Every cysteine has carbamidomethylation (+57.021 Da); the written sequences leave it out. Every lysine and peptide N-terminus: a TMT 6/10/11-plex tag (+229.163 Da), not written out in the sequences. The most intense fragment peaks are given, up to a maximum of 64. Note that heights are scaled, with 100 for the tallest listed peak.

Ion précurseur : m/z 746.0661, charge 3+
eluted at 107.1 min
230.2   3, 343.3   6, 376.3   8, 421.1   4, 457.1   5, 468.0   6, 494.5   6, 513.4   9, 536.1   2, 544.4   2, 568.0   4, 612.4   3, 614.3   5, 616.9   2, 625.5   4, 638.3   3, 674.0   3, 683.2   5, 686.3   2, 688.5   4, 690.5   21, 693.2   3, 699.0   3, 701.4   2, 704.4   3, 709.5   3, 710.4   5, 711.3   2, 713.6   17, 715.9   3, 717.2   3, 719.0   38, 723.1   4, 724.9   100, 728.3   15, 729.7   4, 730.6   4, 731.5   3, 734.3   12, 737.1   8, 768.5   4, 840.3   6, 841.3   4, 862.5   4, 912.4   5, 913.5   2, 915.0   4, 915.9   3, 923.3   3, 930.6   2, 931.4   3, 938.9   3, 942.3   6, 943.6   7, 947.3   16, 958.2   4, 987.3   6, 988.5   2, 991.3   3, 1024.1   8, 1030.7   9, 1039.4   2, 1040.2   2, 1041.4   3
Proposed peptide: LPTAEVM[Oxidation]FCTLNTHK
Certainty: 0.99
Lower-ranked matches: none
PTMs: oxidation on M7 | Matched intensity: 11% | Bonds covered: 4 of 14 | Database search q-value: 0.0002 | Measured neutral mass: 2235.176 Da | Stretches of unproven order: P2-A4, E5-L11, T13-K15
Marked peaks: 614.3 [y3] | 728.3 [y4] | 947.3 [y14++] | 612.4 [b4] | 513.4 [y2 or a3]

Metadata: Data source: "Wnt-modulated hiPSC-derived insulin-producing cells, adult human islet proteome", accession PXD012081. The origin of the sample is Homo sapiens. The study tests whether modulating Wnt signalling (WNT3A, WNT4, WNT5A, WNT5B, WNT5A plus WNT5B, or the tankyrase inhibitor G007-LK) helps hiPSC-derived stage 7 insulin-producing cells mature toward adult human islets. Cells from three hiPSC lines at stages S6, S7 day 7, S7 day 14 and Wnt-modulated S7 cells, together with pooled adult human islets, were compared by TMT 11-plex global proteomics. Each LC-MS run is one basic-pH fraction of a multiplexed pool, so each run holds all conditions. Conditions of this sample: run type: fraction series; material: hiPSC-derived pancreatic endocrine cells and adult pancreatic islets (mixed in TMT pool); extract: basic pH reversed-phase peptide fraction. Digested with trypsin. Run on Orbitrap Fusion, fragmented with CID. Fragment m/z values are accurate only to about 0.5.